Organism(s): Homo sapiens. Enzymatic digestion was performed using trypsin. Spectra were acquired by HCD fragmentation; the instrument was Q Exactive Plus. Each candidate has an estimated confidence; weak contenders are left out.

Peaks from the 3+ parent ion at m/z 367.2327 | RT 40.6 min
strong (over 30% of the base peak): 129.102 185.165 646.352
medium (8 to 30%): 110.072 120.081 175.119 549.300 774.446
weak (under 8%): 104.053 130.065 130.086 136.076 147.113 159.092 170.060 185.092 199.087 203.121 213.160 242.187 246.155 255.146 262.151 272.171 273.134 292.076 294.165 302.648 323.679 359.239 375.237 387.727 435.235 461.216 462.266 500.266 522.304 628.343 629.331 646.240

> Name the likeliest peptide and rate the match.
IVIKPSSLSR - 99%

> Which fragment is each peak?
y6 (646.352), a2 (185.165), y1 (175.119), y5 (549.300), y7 (774.446), y7^2 (387.727), y6^2 (323.679), b2 (213.160), y6-H2O (628.343), int IK (242.187), y4 (462.266), y2 (262.151), y6-NH3 (629.331), y3 (375.237), int PS (185.092)

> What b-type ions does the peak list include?
b2.

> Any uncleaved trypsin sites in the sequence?
No site was missed.